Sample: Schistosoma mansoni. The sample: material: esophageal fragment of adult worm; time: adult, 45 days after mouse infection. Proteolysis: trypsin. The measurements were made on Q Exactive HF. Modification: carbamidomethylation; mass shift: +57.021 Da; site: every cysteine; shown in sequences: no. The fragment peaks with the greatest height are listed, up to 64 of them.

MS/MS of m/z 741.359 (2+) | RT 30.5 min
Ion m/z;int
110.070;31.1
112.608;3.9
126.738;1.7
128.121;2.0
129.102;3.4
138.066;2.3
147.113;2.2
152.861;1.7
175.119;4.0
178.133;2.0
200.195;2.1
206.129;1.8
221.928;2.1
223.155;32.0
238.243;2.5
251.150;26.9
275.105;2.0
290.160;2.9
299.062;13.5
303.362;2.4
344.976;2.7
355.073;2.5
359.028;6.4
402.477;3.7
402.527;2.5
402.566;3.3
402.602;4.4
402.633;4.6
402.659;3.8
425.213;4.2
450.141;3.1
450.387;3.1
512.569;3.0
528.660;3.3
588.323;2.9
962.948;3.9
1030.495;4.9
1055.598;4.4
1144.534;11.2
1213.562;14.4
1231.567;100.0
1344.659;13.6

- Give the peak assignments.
  1231.567 is y10; 223.155 is a2; 110.070 is immonium H; 251.150 is b2; 1213.562 is y10-H2O; 1344.659 is y11; 1144.534 is b10; 1030.495 is y8; 425.213 is y3; 175.119 is y1

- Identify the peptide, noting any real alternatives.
  HLSNNQYTVSYR [secure]

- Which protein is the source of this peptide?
  Filamin-related (A0A5K4F659), residues 2684 to 2695; number of other genes with the same peptide: 2.

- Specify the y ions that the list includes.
  y1, y3, y8, y10 and y11.

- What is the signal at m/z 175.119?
  The signal at m/z 175.119 is annotated y1: the last residue (R), charge 1+.

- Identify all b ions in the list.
  b2 and b10.